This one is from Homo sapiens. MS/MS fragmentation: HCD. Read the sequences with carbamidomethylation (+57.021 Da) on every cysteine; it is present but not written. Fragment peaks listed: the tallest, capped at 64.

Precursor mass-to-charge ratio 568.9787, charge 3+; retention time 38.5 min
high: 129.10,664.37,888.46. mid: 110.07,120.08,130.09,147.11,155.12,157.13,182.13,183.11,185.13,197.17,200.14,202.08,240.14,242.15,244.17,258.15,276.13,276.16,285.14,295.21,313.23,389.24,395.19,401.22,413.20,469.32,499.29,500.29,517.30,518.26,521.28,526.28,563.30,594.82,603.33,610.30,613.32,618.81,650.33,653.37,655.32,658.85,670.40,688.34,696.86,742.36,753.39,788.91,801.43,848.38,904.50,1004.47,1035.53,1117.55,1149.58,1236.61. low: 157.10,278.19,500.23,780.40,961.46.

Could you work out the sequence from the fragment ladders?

From precursor m/z 568.9787 and charge 3+, the neutral mass comes to 1703.914 Da.

For the y series, read from the C-terminus and start from water plus a proton (19.018):
y1 147.11: +128.09 = K
y2 276.16: +129.05 = E
y3 389.24: +113.08 = L/I
y4 517.30: +128.06 = Q
y5 664.37: +147.07 = F
y6 801.43: +137.06 = H
y7 888.46: +87.03 = S
y8 1035.53: +147.07 = F
y9 1149.58: +114.05 = N
y10 1236.61: +87.03 = S
Last y -> MH+ (whole peptide): 468.31 = an unread stretch

b ladder (N-terminus first), start = proton (1.007):
b2 200.14: +199.13 = perhaps A + K (order unknown)
b3 313.23: +113.09 = L/I
b(n) 469.32: +156.09 = perhaps R, or G + V (order unknown)
b(n) 670.40: +201.08 = perhaps N + S (order unknown)
b(n) 904.50: +234.10 = perhaps A + Y, or F + S, or H + P (order unknown)

That gives {199.13}L{156.09}SNFSHFQLEK; these steps do not settle the rest. Any L could be I.

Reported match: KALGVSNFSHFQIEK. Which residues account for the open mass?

KA accounts for the 199.13 gap (calc. 199.132).
GV accounts for the 156.09 gap (calc. 156.090).
Peptide mass: 1703.900 Da (calculated).

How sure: confident, 99%
Annotated peaks:
Imm-H 110.07
Imm-F 120.08
y1-H2O 129.10
y1-NH3 130.09
y1 147.11
int GV 157.10
int AL-CO 157.13
b2-H2O 182.13
b2-NH3 183.11
int AL 185.13
b2 200.14
int SN 202.08
int QI 242.15
y2-H2O 258.15
int FQ 276.13
y2 276.16
int HF 285.14
b3-H2O 295.21
b3 313.23
y3 389.24
y6 2+ 401.22
int HFQ 413.20
b5 469.32
y4-H2O 499.29
int SHFQ 500.23
y4 517.30
int FQIE 518.26
b10 2+ 521.28
y14 3+ 526.28
p-NH3 3+ 563.30
b11 2+ 594.82
y10-NH3 2+ 610.30
y10 2+ 618.81
b12-NH3 2+ 650.33
b7-NH3 653.37
b12 2+ 658.85
y5 664.37
b7 670.40
y12-NH3 2+ 688.34
y12 2+ 696.86
y13 2+ 753.39
y14-NH3 2+ 780.40
y14 2+ 788.91
y6 801.43
y7 888.46
b9 904.50
y8 1035.53
y9 1149.58
y10 1236.61